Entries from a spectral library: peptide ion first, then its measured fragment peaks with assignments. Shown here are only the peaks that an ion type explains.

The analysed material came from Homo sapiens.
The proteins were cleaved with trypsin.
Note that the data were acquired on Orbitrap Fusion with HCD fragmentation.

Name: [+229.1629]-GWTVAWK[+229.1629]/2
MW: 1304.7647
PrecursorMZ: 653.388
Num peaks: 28
159.091 15 Imm-W
201.123 2 int TV
230.170 100 intact tag
259.196 11 a(1)
270.123 2 int WT-H2O
272.160 2 int TVA
287.191 37 b(1)
288.134 2 int WT
376.275 42 y(1)
445.275 26 a(2)
473.270 27 b(2)
546.323 11 a(3)
556.307 6 b(3)-H2O
562.354 39 y(2)
574.318 42 b(3)
633.391 46 y(3)
644.385 3 precursor-H2O^2
645.391 16 a(4)
655.375 4 b(4)-H2O
673.386 39 b(4)
716.427 5 a(5)
732.459 16 y(4)
744.423 44 b(5)
815.497 2 y(5)-H2O
833.507 19 y(5)
902.507 6 a(6)
930.502 8 b(6)
1019.585 5 y(6)
Confidence: 0.99

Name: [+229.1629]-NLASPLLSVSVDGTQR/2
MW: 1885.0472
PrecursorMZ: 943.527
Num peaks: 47
112.087 3 Imm-R-NH3
158.092 3 y(1)-NH3
175.118 28 y(1)
183.149 5 int PL-CO
211.144 5 int PL
230.170 46 intact tag
286.150 9 y(2)-NH3
298.176 4 int SPL
303.177 5 y(2)
316.218 16 a(1)
324.228 4 int PLL
344.212 66 b(1)
411.259 4 int SPLL
429.301 26 a(2)
443.235 3 y(4)-H2O
444.219 5 y(4)-NH3
457.296 46 b(2)
461.246 100 y(4)
500.338 8 a(3)
528.333 52 b(3)
559.246 4 y(5)-NH3
576.272 6 y(5)
587.370 11 a(4)
597.355 8 b(4)-H2O
615.365 42 b(4)
675.340 3 y(6)
762.372 7 y(7)
797.507 5 a(6)
825.501 16 b(6)
861.441 4 y(8)
935.022 6 precursor-NH3^2
938.584 8 b(7)
948.472 12 y(9)
1007.607 3 b(8)-H2O
1025.618 5 b(8)
1061.556 7 y(10)
1174.640 4 y(11)
1271.692 26 y(12)
1272.695 26 y(12)+i
1358.724 16 y(13)
1359.726 17 y(13)+i
1425.813 3 b(12)
1426.813 4 b(12)+i
1429.761 12 y(14)
1430.763 18 y(14)+i
1542.843 6 y(15)
1543.846 9 y(15)+i
Confidence: 0.99